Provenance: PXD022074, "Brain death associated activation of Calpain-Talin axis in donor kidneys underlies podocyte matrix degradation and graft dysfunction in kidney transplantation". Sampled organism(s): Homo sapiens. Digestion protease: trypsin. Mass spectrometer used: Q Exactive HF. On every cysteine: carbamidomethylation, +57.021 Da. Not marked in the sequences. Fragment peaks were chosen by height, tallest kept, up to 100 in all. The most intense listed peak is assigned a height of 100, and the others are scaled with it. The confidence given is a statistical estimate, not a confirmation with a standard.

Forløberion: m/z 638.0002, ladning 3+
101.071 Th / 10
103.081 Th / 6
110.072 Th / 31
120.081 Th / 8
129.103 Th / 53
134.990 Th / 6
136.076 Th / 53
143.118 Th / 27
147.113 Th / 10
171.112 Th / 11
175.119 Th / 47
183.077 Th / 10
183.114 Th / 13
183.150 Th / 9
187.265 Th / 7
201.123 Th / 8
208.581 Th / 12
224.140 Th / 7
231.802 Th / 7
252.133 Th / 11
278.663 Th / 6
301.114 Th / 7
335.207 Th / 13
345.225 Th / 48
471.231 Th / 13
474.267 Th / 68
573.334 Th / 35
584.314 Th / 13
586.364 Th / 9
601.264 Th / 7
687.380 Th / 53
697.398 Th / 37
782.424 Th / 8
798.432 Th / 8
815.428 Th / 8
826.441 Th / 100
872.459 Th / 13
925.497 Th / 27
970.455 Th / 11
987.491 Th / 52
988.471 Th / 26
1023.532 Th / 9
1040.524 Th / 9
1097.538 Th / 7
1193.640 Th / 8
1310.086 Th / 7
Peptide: AQDRLIEVN[Deamidated]GQNVEGLR, firm, 99%
Modifications: deamidation on N9; Monoisotopic mass: 1910.9810 Da; Precursor mass error: -1.2 ppm; Intensity explained: 59%; Taxon: Homo sapiens
Identified fragments:
imm. Q 101.071
internal GL-CO 143.118
internal GL 171.112
y1 175.119
b2-NH3 183.077
internal N[Deamidated]GQ 301.114
y3 345.225
b4 471.231
y4 474.267
y5 573.334
b5 584.314
y6 687.380
b6 697.398
y7 815.428
b7 826.441
y8 872.459
y9-NH3 970.455
y9 987.491